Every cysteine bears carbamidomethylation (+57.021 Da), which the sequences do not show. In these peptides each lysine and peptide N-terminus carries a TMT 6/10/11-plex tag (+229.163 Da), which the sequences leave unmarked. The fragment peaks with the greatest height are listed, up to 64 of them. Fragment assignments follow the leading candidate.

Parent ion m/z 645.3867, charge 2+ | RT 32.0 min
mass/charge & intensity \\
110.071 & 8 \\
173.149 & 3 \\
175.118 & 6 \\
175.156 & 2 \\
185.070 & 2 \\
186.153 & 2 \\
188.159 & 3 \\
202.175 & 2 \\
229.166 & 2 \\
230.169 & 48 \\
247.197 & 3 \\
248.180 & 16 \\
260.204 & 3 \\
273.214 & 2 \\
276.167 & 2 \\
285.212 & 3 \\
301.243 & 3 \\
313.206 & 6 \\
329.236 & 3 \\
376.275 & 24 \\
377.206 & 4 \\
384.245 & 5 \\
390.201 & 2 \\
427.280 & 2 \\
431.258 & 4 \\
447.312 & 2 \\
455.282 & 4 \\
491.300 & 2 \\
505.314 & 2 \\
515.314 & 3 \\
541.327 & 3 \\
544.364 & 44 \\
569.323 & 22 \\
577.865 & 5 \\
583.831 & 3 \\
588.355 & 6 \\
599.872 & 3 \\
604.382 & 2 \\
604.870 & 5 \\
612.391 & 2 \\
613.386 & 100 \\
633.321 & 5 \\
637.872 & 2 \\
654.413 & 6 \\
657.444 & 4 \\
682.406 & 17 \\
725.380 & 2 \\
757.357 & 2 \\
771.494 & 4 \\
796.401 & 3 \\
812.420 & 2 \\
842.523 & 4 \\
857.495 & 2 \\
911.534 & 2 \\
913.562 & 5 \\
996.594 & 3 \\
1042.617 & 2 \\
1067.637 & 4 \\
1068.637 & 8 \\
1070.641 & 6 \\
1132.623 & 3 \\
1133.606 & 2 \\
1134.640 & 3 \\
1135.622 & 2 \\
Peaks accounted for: 376.275 [y1 +K], 447.312 [y2 +A], 544.364 [y3 +P], 657.444 [y4 +I], 771.494 [y5 +N], 842.523 [y6 +A], 913.562 [y7 +A], 377.206 [b1 +M[+15.9949]], 633.321 [b4 +AAN], 384.245 [b2-CH4SO], 455.282 [b3-CH4SO], 569.323 [b4-CH4SO], 682.406 [b5-CH4SO], 613.386 [prec-CH4SO²⁺], 230.169 [tag ion]
Top candidate: M[+15.9949]AANIPAK
ID confidence: 99%
Modified residues: oxidation on M1
Molecular formula: C51[13C]8H102N12[15N]2O15S
Calculated mass: 1288.7579 Da
Error: +0.7 ppm
Backbone bonds with an ion: 7 of 7
Measured neutral mass: 1288.759 Da
Stretches of unproven order: none

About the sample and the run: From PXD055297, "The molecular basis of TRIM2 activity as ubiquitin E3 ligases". The study covers Homo sapiens and Mus musculus. The study identifies ubiquitination substrates of the E3 ligase TRIM2 with ubiquitin-specific proximity labelling and TMT proteomics in transfected HEK293-T cells, maps TMEM106B ubiquitination sites and interactors, and profiles the full proteome of wild type versus TRIM2/TRIM3 double knockout mouse stem cell-derived neurons. Sample details: method: TMT isobaric labelling, high pH reversed-phase fractionation, nanoLC-MS/MS DDA; fraction: fraction 3. Proteolytic enzyme: trypsin. Tandem mass spectra were obtained by HCD.